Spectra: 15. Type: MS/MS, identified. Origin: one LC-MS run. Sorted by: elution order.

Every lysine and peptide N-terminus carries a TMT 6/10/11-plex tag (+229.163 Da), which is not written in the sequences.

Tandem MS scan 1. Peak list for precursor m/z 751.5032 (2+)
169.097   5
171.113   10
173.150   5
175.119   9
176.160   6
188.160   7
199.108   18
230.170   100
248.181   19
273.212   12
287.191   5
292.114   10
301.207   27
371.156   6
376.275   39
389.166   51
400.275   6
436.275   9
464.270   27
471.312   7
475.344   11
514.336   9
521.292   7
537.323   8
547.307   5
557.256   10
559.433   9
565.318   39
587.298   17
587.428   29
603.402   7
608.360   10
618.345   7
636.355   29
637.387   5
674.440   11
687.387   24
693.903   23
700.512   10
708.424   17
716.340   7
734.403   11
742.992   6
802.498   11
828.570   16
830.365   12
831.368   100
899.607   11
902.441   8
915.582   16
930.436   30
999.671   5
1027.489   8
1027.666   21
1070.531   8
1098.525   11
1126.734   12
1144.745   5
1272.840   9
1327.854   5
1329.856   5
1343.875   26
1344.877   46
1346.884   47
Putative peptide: KLQAQVK
Probability correct: 99%
PTMs: only the fixed ones | Intensity explained: 29% | Residues the ladder does not order: none
Peaks accounted for: cleaved tag at 230.170 | y1+ at 376.275 | b1+ at 587.428 | b5+ at 1027.666 | b3+ at 828.570 | y6+ at 915.582 | b6+ at 1126.734 | y2+ at 475.344 | y4+ at 674.440 | b4+ at 899.607 | y5+ at 802.498 | b2+ at 700.512 | a1+ at 559.433 | b5++ at 514.336 | y3+ at 603.402 | prec-NH3++ at 742.992 | a5+ at 999.671

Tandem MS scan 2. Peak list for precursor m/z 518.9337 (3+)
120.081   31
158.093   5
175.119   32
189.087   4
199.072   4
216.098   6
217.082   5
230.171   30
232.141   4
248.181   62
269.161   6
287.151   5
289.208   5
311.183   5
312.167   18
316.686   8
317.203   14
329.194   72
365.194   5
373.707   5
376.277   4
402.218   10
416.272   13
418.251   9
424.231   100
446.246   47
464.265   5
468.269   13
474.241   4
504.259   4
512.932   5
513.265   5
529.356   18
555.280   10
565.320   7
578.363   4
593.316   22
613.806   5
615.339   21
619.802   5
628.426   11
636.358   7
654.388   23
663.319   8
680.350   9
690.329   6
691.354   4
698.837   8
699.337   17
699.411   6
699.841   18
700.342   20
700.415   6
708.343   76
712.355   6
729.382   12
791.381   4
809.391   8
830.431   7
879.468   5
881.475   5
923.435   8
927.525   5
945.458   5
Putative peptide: SEFDTNFRPGR
Probability correct: 99%
PTMs: only the fixed ones | Intensity explained: 69% | Residues the ladder does not order: F7-R8
Peaks accounted for: y7++ at 424.231 | b4+ at 708.343 | y3+ at 329.194 | b2+ at 446.246 | y1+ at 175.119 | imm. F at 120.081 | cleaved tag at 230.171 | b3+ at 593.316 | y5-NH3+ at 615.339 | y3-NH3+ at 312.167 | b1+ at 317.203 | y4-NH3+ at 468.269 | y6-NH3+ at 729.382 | y9++ at 555.280 | a2+ at 418.251 | a4+ at 680.350 | y5++ at 316.686 | b5+ at 809.391 | b6+ at 923.435 | y7-NH3+ at 830.431 | a3+ at 565.320 | internal TN at 216.098 | b4-H2O+ at 690.329 | y3-H2O+ at 311.183 | y6-NH3++ at 365.194 | y8-NH3+ at 945.458 | a1+ at 289.208 | y10++ at 619.802 | y1-NH3+ at 158.093 | prec-H2O+++ iso1 at 513.265 | prec-H2O+++ at 512.932 | internal DT at 217.082 | y6++ at 373.707 | b8++ at 613.806 | internal DT-H2O at 199.072 | y2+ at 232.141 | b5-H2O+ at 791.381 | internal DT-CO at 189.087

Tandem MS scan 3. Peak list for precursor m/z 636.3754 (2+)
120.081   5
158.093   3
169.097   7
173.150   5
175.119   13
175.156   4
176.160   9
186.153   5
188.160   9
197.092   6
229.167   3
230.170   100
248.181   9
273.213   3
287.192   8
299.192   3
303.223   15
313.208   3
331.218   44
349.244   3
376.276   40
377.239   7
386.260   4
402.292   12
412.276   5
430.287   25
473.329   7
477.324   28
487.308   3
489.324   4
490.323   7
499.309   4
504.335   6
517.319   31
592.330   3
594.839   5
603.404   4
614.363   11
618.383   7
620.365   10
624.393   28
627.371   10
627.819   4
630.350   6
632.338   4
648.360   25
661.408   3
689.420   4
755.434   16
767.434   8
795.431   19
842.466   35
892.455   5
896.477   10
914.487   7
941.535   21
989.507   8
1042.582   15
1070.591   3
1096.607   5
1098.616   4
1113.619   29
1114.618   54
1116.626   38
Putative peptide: TVSMFTK
Probability correct: 99%
PTMs: only the fixed ones | Intensity explained: 60% | Protein: Protein sly1 homolog (Slh, Q24179) | Taxon: Drosophila melanogaster | Residues the ladder does not order: none
Peaks accounted for: cleaved tag at 230.170 | b1+ at 331.218 | y1+ at 376.276 | y5+ at 842.466 | b3+ at 517.319 | y2+ at 477.324 | y3+ at 624.393 | b2+ at 430.287 | b4+ at 648.360 | y6+ at 941.535 | b5+ at 795.431 | y4+ at 755.434 | a1+ at 303.223 | a2+ at 402.292 | b6+ at 896.477 | prec-H2O++ at 627.371 | a4+ at 620.365 | a5+ at 767.434 | b4-H2O+ at 630.350 | imm. F at 120.081 | b2-H2O+ at 412.276 | a3+ at 489.324 | b3-H2O+ at 499.309

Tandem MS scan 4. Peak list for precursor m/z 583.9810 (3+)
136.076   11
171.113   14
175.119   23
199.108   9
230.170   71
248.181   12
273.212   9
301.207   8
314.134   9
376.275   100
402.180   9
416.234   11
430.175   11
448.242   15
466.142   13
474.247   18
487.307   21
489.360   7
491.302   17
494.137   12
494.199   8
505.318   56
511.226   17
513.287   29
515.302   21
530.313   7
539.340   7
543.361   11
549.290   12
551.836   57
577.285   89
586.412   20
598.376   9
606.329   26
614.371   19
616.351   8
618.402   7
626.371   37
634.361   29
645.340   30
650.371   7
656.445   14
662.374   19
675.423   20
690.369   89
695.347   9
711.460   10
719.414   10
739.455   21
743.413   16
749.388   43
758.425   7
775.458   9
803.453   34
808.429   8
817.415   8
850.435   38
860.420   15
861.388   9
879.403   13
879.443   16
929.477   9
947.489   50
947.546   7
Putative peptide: AM[Oxidation]ELIPTDEEK
Probability correct: 99%
PTMs: oxidation on M2 | Intensity explained: 61% | Protein: Short stop, isoform H (shot, A1Z9J3) | Taxon: Drosophila melanogaster | Residues the ladder does not order: none
Peaks accounted for: y1+ at 376.275 | b4+ at 690.369 | b3+ at 577.285 | cleaved tag at 230.170 | y2+ at 505.318 | y6+ at 947.489 | y4+ at 749.388 | y5+ at 850.435 | b4-CH4SO+ at 626.371 | b5+ at 803.453 | b3-CH4SO+ at 513.287 | y3+ at 634.361 | b5-CH4SO+ at 739.455 | y2-H2O+ at 487.307 | a4+ at 662.374 | y6++ at 474.247 | b2+ at 448.242 | internal PT-CO at 171.113 | a3+ at 549.290 | internal PTD at 314.134 | y6-H2O+ at 929.477 | a5+ at 775.458 | internal PT at 199.108 | a1+ at 273.212 | b1+ at 301.207 | y3-H2O+ at 616.351

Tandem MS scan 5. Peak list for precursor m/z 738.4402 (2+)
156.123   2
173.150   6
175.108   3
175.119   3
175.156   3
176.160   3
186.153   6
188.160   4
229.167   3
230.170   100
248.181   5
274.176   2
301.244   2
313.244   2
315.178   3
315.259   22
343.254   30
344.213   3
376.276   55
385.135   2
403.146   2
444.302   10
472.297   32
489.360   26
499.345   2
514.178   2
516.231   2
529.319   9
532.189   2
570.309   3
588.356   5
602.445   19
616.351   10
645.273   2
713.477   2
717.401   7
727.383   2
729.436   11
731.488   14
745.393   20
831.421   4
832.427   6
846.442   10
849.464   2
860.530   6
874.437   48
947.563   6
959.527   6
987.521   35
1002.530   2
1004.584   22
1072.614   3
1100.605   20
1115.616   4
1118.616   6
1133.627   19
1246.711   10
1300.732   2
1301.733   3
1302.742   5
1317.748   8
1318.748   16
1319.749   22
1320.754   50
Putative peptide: LEGSEELLK
Probability correct: 99%
PTMs: only the fixed ones | Intensity explained: 74% | Protein: LD24471p (LD24471, O77477) | Taxon: Drosophila melanogaster | Residues the ladder does not order: none
Peaks accounted for: cleaved tag at 230.170 | y1+ at 376.276 | b6+ at 874.437 | b7+ at 987.521 | b2+ at 472.297 | b1+ at 343.254 | y2+ at 489.360 | y7+ at 1004.584 | a1+ at 315.259 | b5+ at 745.393 | b8+ at 1100.605 | y3+ at 602.445 | y8+ at 1133.627 | y4+ at 731.488 | prec-H2O++ at 729.436 | a6+ at 846.442 | b4+ at 616.351 | a2+ at 444.302 | b3+ at 529.319 | a5+ at 717.401 | y5+ at 860.530 | y6+ at 947.563 | a7+ at 959.527 | a4+ at 588.356 | y8-H2O+ at 1115.616 | a8+ at 1072.614 | internal EGSE at 403.146 | y4-H2O+ at 713.477 | b5-H2O+ at 727.383

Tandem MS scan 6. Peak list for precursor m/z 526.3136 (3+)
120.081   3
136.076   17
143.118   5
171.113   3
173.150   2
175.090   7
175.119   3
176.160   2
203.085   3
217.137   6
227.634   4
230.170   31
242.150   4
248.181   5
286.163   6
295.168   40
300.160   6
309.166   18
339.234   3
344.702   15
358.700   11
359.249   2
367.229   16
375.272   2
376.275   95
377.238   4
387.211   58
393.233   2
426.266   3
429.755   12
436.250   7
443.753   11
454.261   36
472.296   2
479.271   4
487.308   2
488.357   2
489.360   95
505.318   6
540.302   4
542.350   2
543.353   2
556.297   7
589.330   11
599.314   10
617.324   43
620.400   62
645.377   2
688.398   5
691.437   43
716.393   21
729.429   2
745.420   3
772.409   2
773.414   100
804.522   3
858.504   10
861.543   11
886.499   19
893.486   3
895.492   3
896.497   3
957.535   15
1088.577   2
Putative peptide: HSYVGLAMLK
Probability correct: 99%
PTMs: only the fixed ones | Intensity explained: 85% | Residues the ladder does not order: none
Peaks accounted for: b5+ at 773.414 | y1+ at 376.275 | y2+ at 489.360 | y3+ at 620.400 | b5++ at 387.211 | b3+ at 617.324 | y4+ at 691.437 | b2+ at 454.261 | cleaved tag at 230.170 | b4+ at 716.393 | b6+ at 886.499 | b3++ at 309.166 | imm. Y at 136.076 | b1+ at 367.229 | b7+ at 957.535 | b6++ at 443.753 | y6+ at 861.543 | b4++ at 358.700 | a3+ at 589.330 | a6+ at 858.504 | b3-H2O+ at 599.314 | b2-H2O+ at 436.250 | internal AM-CO at 175.090 | b3-H2O++ at 300.160 | a4+ at 688.398 | internal GL-CO at 143.118 | b7++ at 479.271 | b2++ at 227.634 | internal GLA at 242.150 | internal GL at 171.113 | y5+ at 804.522 | internal AM at 203.085 | a2+ at 426.266 | a1+ at 339.234 | a5+ at 745.420 | y7-NH3++ at 472.296 | y1-NH3+ at 359.249 | b8+ at 1088.577

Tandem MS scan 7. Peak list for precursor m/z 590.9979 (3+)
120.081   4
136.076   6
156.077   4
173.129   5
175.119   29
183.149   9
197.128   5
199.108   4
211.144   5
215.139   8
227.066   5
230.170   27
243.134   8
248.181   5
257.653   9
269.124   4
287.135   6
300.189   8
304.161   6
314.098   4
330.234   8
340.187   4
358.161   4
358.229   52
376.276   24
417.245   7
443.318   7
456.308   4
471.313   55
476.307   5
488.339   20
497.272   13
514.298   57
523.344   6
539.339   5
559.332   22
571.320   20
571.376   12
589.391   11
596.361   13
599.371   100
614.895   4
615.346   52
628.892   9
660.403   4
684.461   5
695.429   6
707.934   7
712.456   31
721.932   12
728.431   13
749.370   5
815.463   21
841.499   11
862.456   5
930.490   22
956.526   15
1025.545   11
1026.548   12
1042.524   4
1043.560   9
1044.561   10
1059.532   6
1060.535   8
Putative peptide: QLQLEDSITPIER
Probability correct: 99%
PTMs: only the fixed ones | Intensity explained: 75% | Protein: Uncharacterized protein DmX (Rbcn-3A, Q24593) | Taxon: Drosophila melanogaster | Residues the ladder does not order: none
Peaks accounted for: b3+ at 599.371 | y4+ at 514.298 | b2+ at 471.313 | y5+ at 615.346 | b1+ at 358.229 | b4+ at 712.456 | y1+ at 175.119 | cleaved tag at 230.170 | y8+ at 930.490 | y7+ at 815.463 | b6+ at 956.526 | y6+ at 728.431 | y4-NH3+ at 497.272 | a3+ at 571.376 | b7-H2O+ iso1 at 1026.548 | b7-H2O+ at 1025.545 | b5+ at 841.499 | b7+ iso1 at 1044.561 | y4++ at 257.653 | b7+ at 1043.560 | internal PI-CO at 183.149 | internal LE at 243.134 | internal IT at 215.139 | a1+ at 330.234 | y9+ iso1 at 1060.535 | y3+ at 417.245 | a2+ at 443.318 | y2+ at 304.161 | y9+ at 1059.532 | b4-NH3+ at 695.429 | y2-NH3+ at 287.135 | a4+ at 684.461 | internal IT-H2O at 197.128 | internal PI at 211.144 | internal LED at 358.161 | internal PIE at 340.187 | internal TP at 199.108

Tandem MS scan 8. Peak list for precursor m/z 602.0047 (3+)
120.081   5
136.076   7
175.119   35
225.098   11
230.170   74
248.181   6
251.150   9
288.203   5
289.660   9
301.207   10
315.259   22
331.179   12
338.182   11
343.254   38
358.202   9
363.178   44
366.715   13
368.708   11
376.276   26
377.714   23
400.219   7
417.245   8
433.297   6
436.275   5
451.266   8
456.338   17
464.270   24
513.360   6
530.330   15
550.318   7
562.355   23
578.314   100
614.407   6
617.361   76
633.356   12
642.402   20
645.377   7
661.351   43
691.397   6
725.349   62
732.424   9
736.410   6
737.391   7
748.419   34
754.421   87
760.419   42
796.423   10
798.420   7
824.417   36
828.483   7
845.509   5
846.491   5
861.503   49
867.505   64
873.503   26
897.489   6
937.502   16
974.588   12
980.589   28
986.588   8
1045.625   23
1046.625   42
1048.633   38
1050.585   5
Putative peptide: AYNM[Oxidation]VIIHSILER
Probability correct: 99%
PTMs: oxidation on M4 | Intensity explained: 63% | Protein: Beta-ureidopropionase (pyd3, Q6NP10) | Taxon: Drosophila melanogaster | Residues the ladder does not order: L11-E12
Peaks accounted for: b3+ at 578.314 | y6+ at 754.421 | y5+ at 617.361 | cleaved tag at 230.170 | y7+ at 867.505 | b4+ at 725.349 | b4-CH4SO+ at 661.351 | b5-CH4SO+ at 760.419 | b5+ at 824.417 | y1+ at 175.119 | y8+ at 980.589 | b6-CH4SO+ at 873.503 | b2+ at 464.270 | y6++ at 377.714 | b6+ at 937.502 | y4+ at 530.330 | internal IHS at 338.182 | internal HS at 225.098 | y6-H2O++ at 368.708 | b1+ at 301.207 | a5+ at 796.423 | internal IH at 251.150 | y3+ at 417.245 | internal IIHS at 451.266 | b7-CH4SO+ at 986.588 | a3+ at 550.318 | y3-NH3+ at 400.219 | y6-NH3+ at 737.391 | imm. Y at 136.076 | y6-H2O+ at 736.410 | a2+ at 436.275 | b7+ at 1050.585

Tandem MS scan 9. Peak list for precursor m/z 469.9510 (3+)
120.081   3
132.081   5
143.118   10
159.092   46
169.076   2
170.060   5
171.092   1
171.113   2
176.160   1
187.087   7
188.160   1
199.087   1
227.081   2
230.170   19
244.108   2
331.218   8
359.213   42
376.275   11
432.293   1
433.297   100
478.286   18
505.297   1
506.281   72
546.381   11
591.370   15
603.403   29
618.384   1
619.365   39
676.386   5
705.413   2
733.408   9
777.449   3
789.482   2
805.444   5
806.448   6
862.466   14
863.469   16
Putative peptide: EFIWGIGK
Probability correct: 99%
PTMs: only the fixed ones | Intensity explained: 87% | Protein: Protein kinase C (Pkc98E, P13678) | Taxon: Drosophila melanogaster | Residues the ladder does not order: none
Peaks accounted for: y2+ at 433.297 | b2+ at 506.281 | imm. W at 159.092 | b1+ at 359.213 | b3+ at 619.365 | y4+ at 603.403 | cleaved tag at 230.170 | a2+ at 478.286 | a3+ at 591.370 | b5+ at 862.466 | y1+ at 376.275 | y3+ at 546.381 | internal GI-CO at 143.118 | a1+ at 331.218 | b4+ at 805.444 | imm. F at 120.081 | a4+ at 777.449 | internal WG at 244.108 | y5+ at 789.482 | internal GI at 171.113

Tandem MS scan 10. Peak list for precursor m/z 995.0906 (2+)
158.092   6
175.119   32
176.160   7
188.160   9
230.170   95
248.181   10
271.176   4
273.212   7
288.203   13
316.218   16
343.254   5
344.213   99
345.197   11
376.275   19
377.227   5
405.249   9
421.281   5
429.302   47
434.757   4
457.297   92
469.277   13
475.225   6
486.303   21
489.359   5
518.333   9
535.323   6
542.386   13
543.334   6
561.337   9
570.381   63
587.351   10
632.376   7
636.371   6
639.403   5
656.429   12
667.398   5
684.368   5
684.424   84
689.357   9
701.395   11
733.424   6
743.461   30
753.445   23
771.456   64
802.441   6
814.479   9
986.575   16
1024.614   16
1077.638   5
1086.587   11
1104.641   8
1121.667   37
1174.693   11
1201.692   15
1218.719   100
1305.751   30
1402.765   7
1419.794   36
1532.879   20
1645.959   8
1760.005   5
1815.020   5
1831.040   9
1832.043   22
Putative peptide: NLLNSPPPLLNTPTLR
Probability correct: 99%
PTMs: only the fixed ones | Intensity explained: 85% | Residues the ladder does not order: P8-L9, P13-T14
Peaks accounted for: y11+ at 1218.719 | b1+ at 344.213 | cleaved tag at 230.170 | b2+ at 457.297 | b4+ at 684.424 | b5+ at 771.456 | b3+ at 570.381 | a2+ at 429.302 | y10+ at 1121.667 | y13+ at 1419.794 | y1+ at 175.119 | a5+ at 743.461 | y12+ at 1305.751 | b5-H2O+ at 753.445 | y4+ at 486.303 | y14+ at 1532.879 | a1+ at 316.218 | y9+ at 1024.614 | prec-NH3++ at 986.575 | y11-NH3+ at 1201.692 | a3+ at 542.386 | y2+ at 288.203 | y4-NH3+ at 469.277 | a4+ at 656.429 | y6+ at 701.395 | y5+ at 587.351 | y7+ at 814.479 | internal PPPLL at 518.333 | y10++ at 561.337 | internal PPPL at 405.249 | y10-NH3+ at 1104.641 | y15+ at 1645.959 | internal PPPLLN at 632.376 | y13-NH3+ at 1402.765 | internal PPLLN at 535.323 | internal PPLLNT at 636.371 | y1-NH3+ at 158.092 | internal PPLL at 421.281 | y6-NH3+ at 684.368 | b4-NH3+ at 667.398 | y2-NH3+ at 271.176

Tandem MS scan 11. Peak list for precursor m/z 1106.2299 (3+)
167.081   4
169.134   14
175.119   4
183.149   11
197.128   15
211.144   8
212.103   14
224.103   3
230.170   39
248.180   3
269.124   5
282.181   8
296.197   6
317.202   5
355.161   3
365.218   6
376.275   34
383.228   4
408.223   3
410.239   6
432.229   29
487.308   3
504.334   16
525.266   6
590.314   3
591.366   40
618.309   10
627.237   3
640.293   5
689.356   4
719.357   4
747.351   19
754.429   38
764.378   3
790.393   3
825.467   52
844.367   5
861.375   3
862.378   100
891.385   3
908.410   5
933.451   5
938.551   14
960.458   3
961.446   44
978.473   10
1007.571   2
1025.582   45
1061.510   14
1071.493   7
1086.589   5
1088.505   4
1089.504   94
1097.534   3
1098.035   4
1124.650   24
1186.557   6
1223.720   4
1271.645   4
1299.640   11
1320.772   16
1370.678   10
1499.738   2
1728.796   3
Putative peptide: SDWEDVQPLAQDDGPNPVVSIAYSQK
Probability correct: 99%
PTMs: only the fixed ones | Intensity explained: 91% | Protein: Protein farnesyltransferase/geranylgeranyltransferase type-1 subunit alpha (Fnta, Q9VR31) | Taxon: Drosophila melanogaster | Residues the ladder does not order: Q11-D13, G14-N16
Peaks accounted for: b5+ at 862.378 | b7+ at 1089.504 | y5+ at 825.467 | y7+ at 1025.582 | b6+ at 961.446 | y3+ at 591.366 | cleaved tag at 230.170 | y4+ at 754.429 | y1+ at 376.275 | b2+ at 432.229 | y8+ at 1124.650 | b4+ at 747.351 | y10+ at 1320.772 | y2+ at 504.334 | internal PV at 197.128 | internal PV-CO at 169.134 | y6+ at 938.551 | internal PN at 212.103 | a7+ at 1061.510 | b9+ at 1299.640 | internal PL-CO at 183.149 | b10+ at 1370.678 | b3+ at 618.309 | internal PLA at 282.181 | internal PL at 211.144 | b7-H2O+ at 1071.493 | internal QPLA at 410.239 | b8+ at 1186.557 | internal PVV at 296.197 | internal PLAQD at 525.266 | a6+ at 933.451 | b5-H2O+ at 844.367 | internal PLAQDD at 640.293 | b1+ at 317.202 | internal GPN at 269.124 | internal PVVS at 383.228 | a9+ at 1271.645 | a4+ at 719.357 | y9+ at 1223.720 | internal PNPV at 408.223 | y2-NH3+ at 487.308 | a3+ at 590.314 | b13+ at 1728.796 | y7-H2O+ at 1007.571

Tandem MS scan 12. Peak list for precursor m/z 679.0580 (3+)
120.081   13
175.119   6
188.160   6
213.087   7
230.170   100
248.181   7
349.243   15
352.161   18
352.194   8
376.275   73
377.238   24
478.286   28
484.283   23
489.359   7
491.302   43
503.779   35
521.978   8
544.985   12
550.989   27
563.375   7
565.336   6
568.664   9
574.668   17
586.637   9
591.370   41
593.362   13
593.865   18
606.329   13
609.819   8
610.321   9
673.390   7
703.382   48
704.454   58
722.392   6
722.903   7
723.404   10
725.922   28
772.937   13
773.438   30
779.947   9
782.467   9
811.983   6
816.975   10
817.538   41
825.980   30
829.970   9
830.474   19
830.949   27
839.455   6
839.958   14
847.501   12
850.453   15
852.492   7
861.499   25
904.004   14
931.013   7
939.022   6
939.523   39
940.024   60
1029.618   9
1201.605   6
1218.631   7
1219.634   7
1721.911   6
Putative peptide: FTILLPDRFPDDK
Probability correct: 99%
PTMs: only the fixed ones | Intensity explained: 57% | Protein: Protein pendolino (peo, Q7K4V4) | Taxon: Drosophila melanogaster | Residues the ladder does not order: P6-D7
Peaks accounted for: cleaved tag at 230.170 | y1+ at 376.275 | b4+ at 704.454 | y4+ at 703.382 | y2+ at 491.302 | b3+ at 591.370 | b5+ at 817.538 | y6++ at 503.779 | b2+ at 478.286 | b1+ at 377.238 | b8++ iso1 at 593.865 | a1+ at 349.243 | y5+ at 850.453 | imm. F at 120.081 | b8++ at 593.362 | b11++ at 772.937 | y3+ at 606.329 | y10++ iso1 at 723.404 | y8++ iso1 at 610.321 | b7+ at 1029.618 | y12++ at 829.970 | y4++ at 352.194 | y8++ at 609.819 | y8+ iso1 at 1219.634 | internal PD at 213.087 | a3+ at 563.375 | prec-NH3+++ at 673.390 | y8+ at 1218.631 | y10++ at 722.903 | y8-NH3+ at 1201.605

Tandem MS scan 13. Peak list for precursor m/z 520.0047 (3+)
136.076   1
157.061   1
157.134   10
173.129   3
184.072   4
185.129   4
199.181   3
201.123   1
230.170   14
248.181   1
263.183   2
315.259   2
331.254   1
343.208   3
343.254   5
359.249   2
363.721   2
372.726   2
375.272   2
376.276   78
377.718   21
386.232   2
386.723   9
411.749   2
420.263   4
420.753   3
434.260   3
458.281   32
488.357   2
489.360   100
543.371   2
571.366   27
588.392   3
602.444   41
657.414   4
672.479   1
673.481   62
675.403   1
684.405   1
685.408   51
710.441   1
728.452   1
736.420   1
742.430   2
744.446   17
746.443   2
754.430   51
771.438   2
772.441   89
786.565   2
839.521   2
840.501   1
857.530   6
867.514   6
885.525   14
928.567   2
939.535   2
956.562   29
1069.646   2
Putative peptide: LDLNSIAILK
Probability correct: 99%
PTMs: only the fixed ones | Intensity explained: 89% | Residues the ladder does not order: none
Peaks accounted for: y2+ at 489.360 | b5+ at 772.441 | y1+ at 376.276 | y4+ at 673.481 | b4+ at 685.408 | b5-H2O+ at 754.430 | y3+ at 602.444 | b2+ at 458.281 | b7+ at 956.562 | b3+ at 571.366 | a5+ at 744.446 | cleaved tag at 230.170 | b6+ at 885.525 | internal IA-CO at 157.134 | a6+ at 857.530 | b6-H2O+ at 867.514 | b1+ at 343.254 | internal IA at 185.129 | a4+ at 657.414 | internal SI-CO at 173.129 | a3+ at 543.371 | a1+ at 315.259 | b8+ at 1069.646 | y5+ at 786.565 | a7+ at 928.567 | y1-NH3+ at 359.249 | b7-NH3+ at 939.535 | internal SI at 201.123

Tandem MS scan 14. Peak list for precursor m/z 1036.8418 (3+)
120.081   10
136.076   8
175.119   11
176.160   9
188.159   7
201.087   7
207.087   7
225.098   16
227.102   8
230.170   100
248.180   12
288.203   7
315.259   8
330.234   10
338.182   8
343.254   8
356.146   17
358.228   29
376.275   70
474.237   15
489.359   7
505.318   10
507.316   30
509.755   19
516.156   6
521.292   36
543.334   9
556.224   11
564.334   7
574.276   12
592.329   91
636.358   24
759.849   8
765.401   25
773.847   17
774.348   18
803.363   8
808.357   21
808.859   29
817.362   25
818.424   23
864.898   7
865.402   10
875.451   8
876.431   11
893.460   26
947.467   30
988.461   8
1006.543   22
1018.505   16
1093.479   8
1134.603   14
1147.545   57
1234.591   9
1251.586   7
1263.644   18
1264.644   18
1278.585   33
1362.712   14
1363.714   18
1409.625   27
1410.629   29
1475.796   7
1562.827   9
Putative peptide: QYAPEEAEMMHSIVEQLQEEMK
Probability correct: 99%
PTMs: only the fixed ones | Intensity explained: 84% | Protein: LD23155p (Rbpn-5, Q9W2M0) | Taxon: Drosophila melanogaster | Residues the ladder does not order: P4-E5
Peaks accounted for: cleaved tag at 230.170 | b3+ at 592.329 | y1+ at 376.275 | b8+ at 1147.545 | b2+ at 521.292 | b9+ at 1278.585 | b6+ at 947.467 | y2+ at 507.316 | b1+ at 358.228 | b12-H2O++ iso1 at 808.859 | b10+ iso1 at 1410.629 | b10+ at 1409.625 | y5+ at 893.460 | b12++ at 817.362 | y4+ at 765.401 | y3+ at 636.358 | b5+ at 818.424 | y6+ at 1006.543 | b12-H2O++ at 808.357 | y8+ iso1 at 1264.644 | b11++ iso1 at 774.348 | y9+ iso1 at 1363.714 | y8+ at 1263.644 | b11++ at 773.847 | internal PEE at 356.146 | internal HS at 225.098 | b7+ at 1018.505 | y9+ at 1362.712 | y7+ at 1134.603 | internal PEEAE at 556.224 | y5-NH3+ at 876.431 | b13-H2O++ iso1 at 865.402 | a1+ at 330.234 | y11+ at 1562.827 | y5-H2O+ at 875.451 | internal HSI at 338.182 | imm. Y at 136.076 | internal PE at 227.102 | a3+ at 564.334 | y10+ at 1475.796 | b13-H2O++ at 864.898 | internal HS-H2O at 207.087 | internal EA at 201.087

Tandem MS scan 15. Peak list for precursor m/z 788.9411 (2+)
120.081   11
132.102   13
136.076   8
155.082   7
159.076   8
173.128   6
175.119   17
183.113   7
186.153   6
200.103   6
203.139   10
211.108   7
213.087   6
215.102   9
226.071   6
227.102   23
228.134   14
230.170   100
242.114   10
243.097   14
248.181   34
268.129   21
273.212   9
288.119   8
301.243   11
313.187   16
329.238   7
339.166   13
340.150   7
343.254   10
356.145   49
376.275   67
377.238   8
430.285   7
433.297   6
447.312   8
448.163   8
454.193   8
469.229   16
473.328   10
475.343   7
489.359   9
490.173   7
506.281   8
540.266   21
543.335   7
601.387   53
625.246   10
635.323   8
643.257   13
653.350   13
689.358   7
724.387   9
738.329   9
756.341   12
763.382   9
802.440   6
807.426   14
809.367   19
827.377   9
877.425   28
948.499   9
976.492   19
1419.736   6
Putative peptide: FEEQNVPQK
Probability correct: 99%
PTMs: only the fixed ones | Intensity explained: 35% | Protein: Titin (sls, Q9I7U4) | Taxon: Drosophila melanogaster | Residues the ladder does not order: P7-Q8
Peaks accounted for: cleaved tag at 230.170 | y1+ at 376.275 | y3+ at 601.387 | b5+ at 877.425 | b6+ at 976.492 | imm. F at 120.081 | b4+ at 763.382 | a6+ at 948.499 | b1+ at 377.238 | b2+ at 506.281 | b3+ at 635.323

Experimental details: The analysed material came from Drosophila melanogaster. The study asks how the skeletal muscle proteome of Drosophila changes with age, as part of work on the ubiquitin-conjugating enzyme UBE2D/eff in proteostasis. Thoraces from young (1-week) and old (8-week) male w1118 flies (5 biological replicates each) were TMT-labelled, pooled and fractionated, so every run holds all samples. Digestion protease: trypsin. Instrument: Orbitrap Fusion; fragmentation: HCD.